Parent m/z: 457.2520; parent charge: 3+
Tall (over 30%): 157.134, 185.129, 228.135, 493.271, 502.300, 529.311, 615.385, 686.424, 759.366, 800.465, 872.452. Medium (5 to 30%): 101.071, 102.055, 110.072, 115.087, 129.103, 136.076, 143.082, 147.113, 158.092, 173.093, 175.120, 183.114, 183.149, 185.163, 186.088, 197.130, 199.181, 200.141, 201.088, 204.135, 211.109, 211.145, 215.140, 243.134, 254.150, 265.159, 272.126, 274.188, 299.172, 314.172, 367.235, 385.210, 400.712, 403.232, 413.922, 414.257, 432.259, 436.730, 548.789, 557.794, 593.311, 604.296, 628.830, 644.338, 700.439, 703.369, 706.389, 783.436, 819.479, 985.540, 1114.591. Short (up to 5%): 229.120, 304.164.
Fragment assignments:
- 175.120: y1+
- 304.164: y2+
- 432.259: y3+
- 529.311: y4+
- 265.159: y4++
- 644.338: y5+
- 759.366: y6+
- 872.452: y7+
- 436.730: y7++
- 985.540: y8+
- 493.271: y8++
- 557.794: y9++
- 593.311: y10++
- 628.830: y11++
- 185.129: b2+
- 385.210: b4+
- 158.092: y1-NH3+
- 548.789: y9-H2O++
- 157.134: a2+
- 115.087: int AA-CO
- 143.082: int AA
- 173.093: int AE-CO
- 201.088: int AE
- 215.140: int EL-CO
- 229.120: int LD
- 243.134: int EL
- 272.126: int AAE
- 314.172: int AEL
- 102.055: Imm-E
Match: LAAELLDDPKER - very strong
Molecular formula: C59H100N16O21
Theoretical neutral mass: 1368.7249 Da
Error: +6.8 ppm
Cleavages seen: 11 of 11
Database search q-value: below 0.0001
Taxon: Nitratidesulfovibrio vulgaris
Neutral mass: 1368.734 Da
Order taken from the database: none

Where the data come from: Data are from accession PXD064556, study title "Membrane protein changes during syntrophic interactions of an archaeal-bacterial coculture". The study's record names Nitratidesulfovibrio vulgaris str. Hildenborough and Methanococcus maripaludis S2. Conditions of this sample: material: whole cells; medium: CCMA medium, anaerobic, 37 °C; time: stationary phase. Digestion of the proteins employed trypsin. Instrument: Orbitrap Exploris 480, HCD.